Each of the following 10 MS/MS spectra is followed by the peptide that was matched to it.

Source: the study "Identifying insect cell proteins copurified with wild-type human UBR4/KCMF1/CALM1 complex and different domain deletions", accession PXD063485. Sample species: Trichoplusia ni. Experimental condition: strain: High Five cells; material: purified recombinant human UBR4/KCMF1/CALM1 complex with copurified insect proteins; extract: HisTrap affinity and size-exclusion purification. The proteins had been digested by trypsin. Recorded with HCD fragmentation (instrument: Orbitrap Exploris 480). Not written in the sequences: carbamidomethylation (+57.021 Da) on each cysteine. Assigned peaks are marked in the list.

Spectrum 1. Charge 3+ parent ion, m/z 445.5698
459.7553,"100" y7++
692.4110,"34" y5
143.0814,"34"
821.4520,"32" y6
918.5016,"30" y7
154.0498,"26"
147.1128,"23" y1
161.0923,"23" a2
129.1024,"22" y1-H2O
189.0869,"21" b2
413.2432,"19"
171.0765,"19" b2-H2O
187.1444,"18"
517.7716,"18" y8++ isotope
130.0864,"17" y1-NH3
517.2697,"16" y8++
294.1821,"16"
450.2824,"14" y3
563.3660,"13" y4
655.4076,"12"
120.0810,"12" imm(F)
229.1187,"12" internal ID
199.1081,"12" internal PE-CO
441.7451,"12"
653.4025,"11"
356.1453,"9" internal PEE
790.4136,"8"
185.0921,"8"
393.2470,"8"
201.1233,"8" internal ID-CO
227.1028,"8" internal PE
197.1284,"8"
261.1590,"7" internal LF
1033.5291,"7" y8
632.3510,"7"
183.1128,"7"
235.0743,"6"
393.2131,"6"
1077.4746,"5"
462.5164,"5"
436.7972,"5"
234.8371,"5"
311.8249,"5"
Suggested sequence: STIDPEELFRK, firm, 99%
Molecular formula: C59H95N15O20
Taxon: Trichoplusia ni

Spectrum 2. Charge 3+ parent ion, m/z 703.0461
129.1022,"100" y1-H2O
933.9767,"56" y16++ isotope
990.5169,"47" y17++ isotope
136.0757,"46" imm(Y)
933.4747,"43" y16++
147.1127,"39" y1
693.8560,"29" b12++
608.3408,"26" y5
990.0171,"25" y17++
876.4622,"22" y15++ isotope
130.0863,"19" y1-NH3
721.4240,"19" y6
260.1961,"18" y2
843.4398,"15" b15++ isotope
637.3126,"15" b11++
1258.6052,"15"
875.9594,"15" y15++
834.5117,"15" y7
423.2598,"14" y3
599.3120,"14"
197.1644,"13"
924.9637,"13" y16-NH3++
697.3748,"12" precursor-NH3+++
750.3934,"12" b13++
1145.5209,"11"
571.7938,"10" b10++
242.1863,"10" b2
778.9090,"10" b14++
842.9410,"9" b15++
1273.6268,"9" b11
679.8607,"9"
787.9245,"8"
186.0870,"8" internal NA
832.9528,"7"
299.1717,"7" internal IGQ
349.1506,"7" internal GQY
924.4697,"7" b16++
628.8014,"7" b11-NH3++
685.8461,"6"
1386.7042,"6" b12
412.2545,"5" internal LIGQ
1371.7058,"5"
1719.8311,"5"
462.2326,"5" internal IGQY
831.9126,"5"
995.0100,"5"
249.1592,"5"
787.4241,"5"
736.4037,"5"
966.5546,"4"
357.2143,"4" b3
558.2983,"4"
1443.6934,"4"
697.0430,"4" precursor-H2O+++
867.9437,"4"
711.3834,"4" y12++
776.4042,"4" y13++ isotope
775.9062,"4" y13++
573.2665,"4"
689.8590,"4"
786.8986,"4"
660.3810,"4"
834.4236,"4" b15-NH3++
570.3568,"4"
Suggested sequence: KLDSLERDNAMLIGQYIK, firm, 99%
Molecular formula: C92H155N25O29S
Taxon: Trichoplusia ni

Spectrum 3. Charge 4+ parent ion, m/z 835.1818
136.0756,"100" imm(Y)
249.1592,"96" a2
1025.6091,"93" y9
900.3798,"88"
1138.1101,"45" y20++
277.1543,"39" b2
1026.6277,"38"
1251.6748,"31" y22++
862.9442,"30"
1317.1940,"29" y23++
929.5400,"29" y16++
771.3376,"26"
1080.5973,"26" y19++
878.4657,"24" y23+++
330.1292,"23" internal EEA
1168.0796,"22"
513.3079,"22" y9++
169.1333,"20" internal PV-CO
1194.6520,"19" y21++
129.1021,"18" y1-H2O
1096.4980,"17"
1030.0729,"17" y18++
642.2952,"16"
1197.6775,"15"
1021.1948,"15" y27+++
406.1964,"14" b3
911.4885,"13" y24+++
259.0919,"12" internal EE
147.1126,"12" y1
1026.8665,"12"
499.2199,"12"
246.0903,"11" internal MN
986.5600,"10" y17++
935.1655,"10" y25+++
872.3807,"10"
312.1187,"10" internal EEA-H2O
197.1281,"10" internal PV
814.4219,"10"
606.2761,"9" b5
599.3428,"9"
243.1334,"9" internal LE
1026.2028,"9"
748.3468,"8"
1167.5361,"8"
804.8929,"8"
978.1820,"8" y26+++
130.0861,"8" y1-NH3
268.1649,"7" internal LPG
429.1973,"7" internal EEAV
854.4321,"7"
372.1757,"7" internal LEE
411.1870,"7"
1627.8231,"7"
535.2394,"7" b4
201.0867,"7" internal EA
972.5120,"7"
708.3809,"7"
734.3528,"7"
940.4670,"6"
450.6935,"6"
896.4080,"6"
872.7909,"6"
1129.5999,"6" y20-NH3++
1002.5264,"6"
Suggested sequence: YLEEAVMNLDTSNPVTREHLPGVVRELQK, firm, 99%
Molecular formula: C145H237N41O47S
Taxon: Trichoplusia ni

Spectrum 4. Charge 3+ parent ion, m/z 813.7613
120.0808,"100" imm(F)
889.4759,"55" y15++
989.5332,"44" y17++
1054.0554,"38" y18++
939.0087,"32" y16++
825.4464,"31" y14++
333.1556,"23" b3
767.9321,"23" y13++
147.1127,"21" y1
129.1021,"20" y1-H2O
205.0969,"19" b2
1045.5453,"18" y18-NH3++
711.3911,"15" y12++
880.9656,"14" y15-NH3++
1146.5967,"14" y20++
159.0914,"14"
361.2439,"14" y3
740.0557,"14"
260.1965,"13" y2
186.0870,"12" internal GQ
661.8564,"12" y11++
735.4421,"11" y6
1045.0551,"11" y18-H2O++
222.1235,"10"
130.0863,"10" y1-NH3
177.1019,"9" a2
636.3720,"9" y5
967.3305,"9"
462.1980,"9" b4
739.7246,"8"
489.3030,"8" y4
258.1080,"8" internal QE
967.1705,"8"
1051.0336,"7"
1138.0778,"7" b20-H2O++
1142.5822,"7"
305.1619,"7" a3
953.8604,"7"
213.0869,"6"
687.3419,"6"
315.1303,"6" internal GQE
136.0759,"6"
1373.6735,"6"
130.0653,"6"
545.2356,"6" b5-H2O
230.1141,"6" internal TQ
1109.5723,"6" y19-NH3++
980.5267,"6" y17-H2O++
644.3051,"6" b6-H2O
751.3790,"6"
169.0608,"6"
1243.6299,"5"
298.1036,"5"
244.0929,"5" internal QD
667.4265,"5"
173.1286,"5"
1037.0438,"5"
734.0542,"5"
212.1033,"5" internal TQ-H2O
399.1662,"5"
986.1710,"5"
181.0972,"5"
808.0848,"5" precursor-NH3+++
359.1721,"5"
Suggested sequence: FGQETVQDIVSRTQDVFQTLK, good, 90%
Molecular formula: C107H171N29O36
Taxon: Trichoplusia ni

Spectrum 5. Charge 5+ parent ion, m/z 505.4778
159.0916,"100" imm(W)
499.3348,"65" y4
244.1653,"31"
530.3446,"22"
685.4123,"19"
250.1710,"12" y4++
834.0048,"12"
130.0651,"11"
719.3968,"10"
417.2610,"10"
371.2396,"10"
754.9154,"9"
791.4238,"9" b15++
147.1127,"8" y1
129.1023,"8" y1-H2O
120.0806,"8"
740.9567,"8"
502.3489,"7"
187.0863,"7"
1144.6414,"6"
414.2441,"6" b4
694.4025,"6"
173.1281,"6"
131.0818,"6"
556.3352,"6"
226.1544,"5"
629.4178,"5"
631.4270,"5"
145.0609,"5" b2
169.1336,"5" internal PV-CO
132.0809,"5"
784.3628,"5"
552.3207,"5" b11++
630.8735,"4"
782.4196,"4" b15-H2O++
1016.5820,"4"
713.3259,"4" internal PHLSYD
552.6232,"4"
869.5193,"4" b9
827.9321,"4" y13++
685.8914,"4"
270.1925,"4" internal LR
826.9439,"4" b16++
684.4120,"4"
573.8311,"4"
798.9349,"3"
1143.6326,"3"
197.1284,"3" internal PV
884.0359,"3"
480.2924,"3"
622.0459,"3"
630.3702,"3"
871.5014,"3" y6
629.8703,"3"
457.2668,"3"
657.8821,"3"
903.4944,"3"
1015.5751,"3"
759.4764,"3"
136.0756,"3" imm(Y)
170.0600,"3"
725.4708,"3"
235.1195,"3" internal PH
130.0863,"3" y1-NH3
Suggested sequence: GSLRISALAPHLSYDAWWPVRK, good, 90%
Molecular formula: C118H179N33O29
Taxon: Trichoplusia ni

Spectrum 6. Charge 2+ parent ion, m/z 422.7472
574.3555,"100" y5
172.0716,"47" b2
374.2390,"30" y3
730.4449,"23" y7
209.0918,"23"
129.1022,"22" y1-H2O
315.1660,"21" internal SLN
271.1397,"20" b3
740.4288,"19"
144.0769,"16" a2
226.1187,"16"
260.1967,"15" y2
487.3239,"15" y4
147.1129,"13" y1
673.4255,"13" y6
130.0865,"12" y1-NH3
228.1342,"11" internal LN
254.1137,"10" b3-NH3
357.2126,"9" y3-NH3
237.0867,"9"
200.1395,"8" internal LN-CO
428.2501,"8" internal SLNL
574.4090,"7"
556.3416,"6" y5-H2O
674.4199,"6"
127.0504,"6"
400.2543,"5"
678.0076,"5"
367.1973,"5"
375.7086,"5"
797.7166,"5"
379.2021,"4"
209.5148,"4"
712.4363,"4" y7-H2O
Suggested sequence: NGVSLNLK, firm, 99%
Molecular formula: C36H65N11O12
Taxon: Trichoplusia ni

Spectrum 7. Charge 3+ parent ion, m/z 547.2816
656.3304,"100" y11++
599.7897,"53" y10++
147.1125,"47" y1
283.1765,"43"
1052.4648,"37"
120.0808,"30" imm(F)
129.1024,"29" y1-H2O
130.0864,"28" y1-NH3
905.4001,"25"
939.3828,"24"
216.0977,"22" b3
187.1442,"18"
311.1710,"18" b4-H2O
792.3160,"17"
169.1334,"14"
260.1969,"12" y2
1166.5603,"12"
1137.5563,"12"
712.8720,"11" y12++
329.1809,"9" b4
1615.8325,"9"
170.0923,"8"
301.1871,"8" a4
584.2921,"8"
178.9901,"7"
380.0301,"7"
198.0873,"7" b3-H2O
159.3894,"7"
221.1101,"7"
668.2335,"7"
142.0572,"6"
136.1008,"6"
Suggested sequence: GGTIIGSARCMEFIK, good, 90%
Molecular formula: C70H118N20O21S2
Taxon: Trichoplusia ni

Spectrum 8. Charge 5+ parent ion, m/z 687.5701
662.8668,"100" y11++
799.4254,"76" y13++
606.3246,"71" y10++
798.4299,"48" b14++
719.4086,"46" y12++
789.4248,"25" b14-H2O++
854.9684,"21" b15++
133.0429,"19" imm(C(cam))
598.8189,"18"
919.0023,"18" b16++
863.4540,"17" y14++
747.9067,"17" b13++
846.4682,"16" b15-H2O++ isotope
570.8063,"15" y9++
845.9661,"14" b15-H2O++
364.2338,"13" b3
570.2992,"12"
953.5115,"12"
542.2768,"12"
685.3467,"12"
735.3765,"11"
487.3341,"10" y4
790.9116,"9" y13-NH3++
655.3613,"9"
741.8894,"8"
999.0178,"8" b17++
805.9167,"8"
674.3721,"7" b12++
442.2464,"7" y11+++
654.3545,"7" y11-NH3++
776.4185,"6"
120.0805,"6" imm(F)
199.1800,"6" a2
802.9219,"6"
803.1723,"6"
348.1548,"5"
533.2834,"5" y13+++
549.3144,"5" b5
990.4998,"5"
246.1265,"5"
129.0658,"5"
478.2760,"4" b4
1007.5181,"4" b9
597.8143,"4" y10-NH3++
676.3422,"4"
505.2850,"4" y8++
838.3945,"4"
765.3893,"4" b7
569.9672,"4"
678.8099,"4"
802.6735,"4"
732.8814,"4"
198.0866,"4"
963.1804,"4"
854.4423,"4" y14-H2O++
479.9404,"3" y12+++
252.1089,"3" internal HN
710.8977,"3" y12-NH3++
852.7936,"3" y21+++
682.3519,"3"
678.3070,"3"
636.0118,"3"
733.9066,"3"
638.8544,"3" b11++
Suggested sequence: ILHNAESLELRAFTLQCLLAMNRHDLARK, firm, 99%
Molecular formula: C149H249N47O42S2
Taxon: Trichoplusia ni

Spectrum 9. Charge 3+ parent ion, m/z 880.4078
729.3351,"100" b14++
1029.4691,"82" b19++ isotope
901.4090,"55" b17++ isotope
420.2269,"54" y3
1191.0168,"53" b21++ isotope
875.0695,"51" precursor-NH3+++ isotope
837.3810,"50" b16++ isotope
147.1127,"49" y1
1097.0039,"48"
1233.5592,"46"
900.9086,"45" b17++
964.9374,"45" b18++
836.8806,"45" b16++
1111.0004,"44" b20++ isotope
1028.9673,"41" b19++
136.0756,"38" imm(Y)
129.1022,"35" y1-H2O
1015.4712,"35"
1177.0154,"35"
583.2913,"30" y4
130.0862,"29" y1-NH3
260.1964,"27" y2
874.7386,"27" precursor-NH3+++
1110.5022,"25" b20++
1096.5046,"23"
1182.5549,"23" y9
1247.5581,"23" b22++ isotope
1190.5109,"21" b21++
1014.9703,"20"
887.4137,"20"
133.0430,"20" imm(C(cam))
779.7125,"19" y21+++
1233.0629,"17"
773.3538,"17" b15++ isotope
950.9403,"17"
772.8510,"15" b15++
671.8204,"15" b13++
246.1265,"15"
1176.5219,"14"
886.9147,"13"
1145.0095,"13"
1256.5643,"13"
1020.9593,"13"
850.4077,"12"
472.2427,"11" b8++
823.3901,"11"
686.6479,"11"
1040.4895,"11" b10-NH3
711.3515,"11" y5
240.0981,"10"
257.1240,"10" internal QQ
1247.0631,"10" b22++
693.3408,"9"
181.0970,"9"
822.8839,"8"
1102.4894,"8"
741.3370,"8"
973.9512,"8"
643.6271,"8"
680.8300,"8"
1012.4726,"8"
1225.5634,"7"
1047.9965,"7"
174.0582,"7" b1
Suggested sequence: [+42.0106]-MESRAGIRGGPGMDSQQQQYCLK, firm, 99%
Molecular formula: C107H175N35O37S3
Taxon: Trichoplusia ni

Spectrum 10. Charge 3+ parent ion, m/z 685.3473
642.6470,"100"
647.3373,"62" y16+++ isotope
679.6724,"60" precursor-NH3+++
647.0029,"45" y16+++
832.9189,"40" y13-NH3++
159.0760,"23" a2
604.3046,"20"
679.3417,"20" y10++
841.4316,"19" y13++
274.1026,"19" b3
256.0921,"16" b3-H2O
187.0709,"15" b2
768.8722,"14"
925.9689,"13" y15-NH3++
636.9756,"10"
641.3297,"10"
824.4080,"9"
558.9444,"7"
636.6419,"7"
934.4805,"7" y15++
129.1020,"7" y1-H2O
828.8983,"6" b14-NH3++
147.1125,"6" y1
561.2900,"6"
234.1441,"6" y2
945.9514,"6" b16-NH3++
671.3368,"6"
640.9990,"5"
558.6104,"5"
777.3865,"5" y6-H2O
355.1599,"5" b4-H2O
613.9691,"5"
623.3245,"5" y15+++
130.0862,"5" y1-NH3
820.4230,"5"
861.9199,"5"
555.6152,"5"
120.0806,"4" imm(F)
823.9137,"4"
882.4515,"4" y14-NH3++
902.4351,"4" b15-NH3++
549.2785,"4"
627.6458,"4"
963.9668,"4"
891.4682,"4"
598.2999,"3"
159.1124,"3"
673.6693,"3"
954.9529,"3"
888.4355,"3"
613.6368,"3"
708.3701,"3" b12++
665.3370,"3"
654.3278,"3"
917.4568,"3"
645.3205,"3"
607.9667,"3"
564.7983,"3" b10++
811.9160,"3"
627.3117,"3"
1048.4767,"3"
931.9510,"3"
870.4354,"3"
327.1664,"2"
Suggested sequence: DASVPARFQRMREEFSK, firm, 99%
Molecular formula: C88H140N28O27S
Taxon: Trichoplusia ni